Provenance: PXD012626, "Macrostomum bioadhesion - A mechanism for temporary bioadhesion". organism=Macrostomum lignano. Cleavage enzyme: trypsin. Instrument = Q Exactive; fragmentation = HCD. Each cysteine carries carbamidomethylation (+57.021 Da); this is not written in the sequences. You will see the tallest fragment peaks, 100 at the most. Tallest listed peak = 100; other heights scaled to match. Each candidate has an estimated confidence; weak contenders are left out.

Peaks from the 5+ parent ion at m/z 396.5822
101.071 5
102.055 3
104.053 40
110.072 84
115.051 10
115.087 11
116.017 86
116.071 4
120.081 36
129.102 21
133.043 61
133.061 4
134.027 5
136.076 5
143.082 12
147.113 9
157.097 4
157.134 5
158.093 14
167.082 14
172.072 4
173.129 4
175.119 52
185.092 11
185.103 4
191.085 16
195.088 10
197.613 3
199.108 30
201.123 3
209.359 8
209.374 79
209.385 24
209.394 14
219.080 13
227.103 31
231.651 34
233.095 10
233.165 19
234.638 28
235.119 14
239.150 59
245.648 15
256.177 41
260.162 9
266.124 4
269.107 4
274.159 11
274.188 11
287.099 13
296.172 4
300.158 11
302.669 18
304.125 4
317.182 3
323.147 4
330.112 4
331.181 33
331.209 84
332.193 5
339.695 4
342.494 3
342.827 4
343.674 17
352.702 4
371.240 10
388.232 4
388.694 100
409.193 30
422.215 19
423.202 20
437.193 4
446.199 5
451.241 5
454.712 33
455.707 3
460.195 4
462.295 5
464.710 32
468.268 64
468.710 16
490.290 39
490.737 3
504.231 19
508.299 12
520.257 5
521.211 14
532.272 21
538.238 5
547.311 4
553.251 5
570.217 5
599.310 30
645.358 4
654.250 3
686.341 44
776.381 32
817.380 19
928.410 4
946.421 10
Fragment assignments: 175.119 [y1+ +R], 274.188 [y2+ +V], 331.209 [y3+ +G], 468.268 [y4+ +H], 234.638 [y4++], 599.310 [y5+ +M], 300.158 [y5++], 686.341 [y6+ +S], 343.674 [y6++], 817.380 [y7+ +M], 409.193 [y7++], 946.421 [y8+ +E], 256.177 [b2+ +VR], 490.290 [b4+ +PH], 245.648 [b4++], 547.311 [b5+ +G], 274.159 [b5++], 302.669 [b6++ +G], 331.181 [b7++ +G], 776.381 [b8+ +D], 388.694 [b8++], 468.710 [b9++ +C], 158.093 [y1-NH3+], 451.241 [y4-NH3+], 928.410 [y8-H2O+], 464.710 [y8-H2O++], 239.150 [b2-NH3+], 120.081 [b2-NH3++], 460.195 [b9-NH3++], 462.295 [a4+], 115.051 [int GG], 129.102 [int GV-CO], 157.097 [int GV], 172.072 [int GGG], 191.085 [int MS-CO], 195.088 [int HG], 199.108 [int PE-CO], 219.080 [int MS], 227.103 [int PE], 235.119 [int PH], 269.107 [int MH], 287.099 [int GGGD], 521.211 [int PHGGGD], 102.055 [E immonium], 104.053 [M immonium], 110.072 [H immonium], 133.043 [C(cam) immonium]
Likeliest peptide: VRPHGGGDCPEMSMHGVR
Match probability: 99%
Molecular formula: C79H127N29O25S3
Theoretical neutral mass: 1977.8720 Da
Mass error: +1.3 ppm
Share of listed intensity explained: 67%
Backbone bonds with an ion: 15 of 17
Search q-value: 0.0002
Neutral mass: 1977.875 Da
Residues whose order the peaks leave open: V1-R2, P3-H4